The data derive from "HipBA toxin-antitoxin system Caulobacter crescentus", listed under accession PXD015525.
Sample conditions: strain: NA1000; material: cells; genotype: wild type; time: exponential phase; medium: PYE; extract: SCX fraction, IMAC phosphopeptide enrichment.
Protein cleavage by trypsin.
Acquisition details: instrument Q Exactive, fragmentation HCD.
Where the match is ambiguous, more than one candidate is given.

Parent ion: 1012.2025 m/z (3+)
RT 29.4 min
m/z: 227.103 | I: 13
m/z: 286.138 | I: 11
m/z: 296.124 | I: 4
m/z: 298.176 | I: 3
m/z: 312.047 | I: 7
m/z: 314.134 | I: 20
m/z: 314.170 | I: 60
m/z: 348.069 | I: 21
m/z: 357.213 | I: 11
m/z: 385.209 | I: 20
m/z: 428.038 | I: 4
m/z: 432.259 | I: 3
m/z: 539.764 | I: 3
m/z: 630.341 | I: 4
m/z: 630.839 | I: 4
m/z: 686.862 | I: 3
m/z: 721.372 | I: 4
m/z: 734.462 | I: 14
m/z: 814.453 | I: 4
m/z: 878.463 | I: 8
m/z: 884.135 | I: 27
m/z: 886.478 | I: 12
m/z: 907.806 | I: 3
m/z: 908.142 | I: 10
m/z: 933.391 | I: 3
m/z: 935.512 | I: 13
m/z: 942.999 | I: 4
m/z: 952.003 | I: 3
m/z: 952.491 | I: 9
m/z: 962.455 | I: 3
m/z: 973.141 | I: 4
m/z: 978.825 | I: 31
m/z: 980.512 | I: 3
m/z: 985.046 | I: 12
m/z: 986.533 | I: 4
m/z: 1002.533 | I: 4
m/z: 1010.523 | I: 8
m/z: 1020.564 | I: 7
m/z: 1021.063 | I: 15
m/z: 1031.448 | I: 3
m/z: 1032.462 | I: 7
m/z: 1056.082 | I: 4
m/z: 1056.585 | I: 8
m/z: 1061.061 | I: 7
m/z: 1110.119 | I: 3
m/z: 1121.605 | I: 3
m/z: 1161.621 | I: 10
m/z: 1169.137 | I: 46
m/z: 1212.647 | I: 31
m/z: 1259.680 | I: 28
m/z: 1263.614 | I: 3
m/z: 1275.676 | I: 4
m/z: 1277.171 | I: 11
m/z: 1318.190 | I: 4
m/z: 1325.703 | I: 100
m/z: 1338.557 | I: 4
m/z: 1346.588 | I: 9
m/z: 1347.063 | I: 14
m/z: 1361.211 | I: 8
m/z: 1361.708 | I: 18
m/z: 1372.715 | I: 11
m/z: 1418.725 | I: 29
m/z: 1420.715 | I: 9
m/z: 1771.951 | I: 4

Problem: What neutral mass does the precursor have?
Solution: It is 3033.586 Da, since (m/z − 1.00728) × 3 gives that value.

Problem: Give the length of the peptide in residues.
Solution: It has 28 residues.

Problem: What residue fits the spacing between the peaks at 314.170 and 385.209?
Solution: Observed 71.039, residue mass 71.037, matched to alanine (A).

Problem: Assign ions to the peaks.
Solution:
1325.703: y24²⁺
314.170: b3
1169.137: y21²⁺
1212.647: y22²⁺
1418.725: y26²⁺
314.134: int(PES)
385.209: b4
1361.708: y25²⁺ M+1
1021.063: y18²⁺ M+1
734.462: y6
935.512: y16²⁺
227.103: int(PE)
985.046: y17²⁺
1372.715: y12
357.213: a4
286.138: int(VDA)
1277.171: y23²⁺
1161.621: y10
908.142: y25³⁺ M+1
1361.211: y25²⁺
1056.585: y19²⁺ M+1
1020.564: y18²⁺
1056.082: y19²⁺
814.453: y14²⁺
1275.676: y11
296.124: int(PES-H2O)
907.806: y25³⁺
686.862: y12²⁺

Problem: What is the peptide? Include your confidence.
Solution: VVDAPESPEAAVLERVPNPQSDVLYLAR
Assignment confidence: secure
Other possibilities: none found